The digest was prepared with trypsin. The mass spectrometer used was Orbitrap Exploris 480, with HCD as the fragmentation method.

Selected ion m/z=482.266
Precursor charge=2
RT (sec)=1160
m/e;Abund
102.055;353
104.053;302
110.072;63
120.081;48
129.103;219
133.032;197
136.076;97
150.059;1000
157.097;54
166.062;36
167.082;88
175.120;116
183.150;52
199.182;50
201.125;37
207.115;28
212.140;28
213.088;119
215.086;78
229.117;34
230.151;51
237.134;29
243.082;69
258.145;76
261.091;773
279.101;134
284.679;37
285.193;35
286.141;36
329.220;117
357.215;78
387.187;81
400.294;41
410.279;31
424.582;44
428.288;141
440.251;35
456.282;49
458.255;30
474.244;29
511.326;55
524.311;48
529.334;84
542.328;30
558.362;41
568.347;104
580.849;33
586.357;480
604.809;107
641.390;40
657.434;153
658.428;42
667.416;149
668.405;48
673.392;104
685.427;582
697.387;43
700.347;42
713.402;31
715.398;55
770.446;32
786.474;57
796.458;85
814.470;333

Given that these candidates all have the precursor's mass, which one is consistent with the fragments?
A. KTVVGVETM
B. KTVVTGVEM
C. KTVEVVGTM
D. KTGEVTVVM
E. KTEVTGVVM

KTVVTGVEM, labeled B. b and y ions matched to peaks: 6 for A, 9 for B, 6 for C, 5 for D and 5 for E.

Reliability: 0.99
Annotated peaks:
immonium E	102.06
immonium M	104.05
GV-CO internal	129.10
y1	150.06
GV internal	157.10
TV internal	201.13
b2-H2O	212.14
VE internal	229.12
b2	230.15
VTG internal	258.15
y2-H2O	261.09
y2	279.10
b6-H2O++	284.68
GVE internal	286.14
b3	329.22
VVTG internal	357.22
TGVE internal	387.19
a4	400.29
b4-H2O	410.28
b4	428.29
b5-H2O	511.33
b5	529.33
a6	558.36
b6-H2O	568.35
b6	586.36
a7	657.43
b7-H2O	667.42
b7-NH3	668.41
b7	685.43
a8	786.47
b8-H2O	796.46
b8	814.47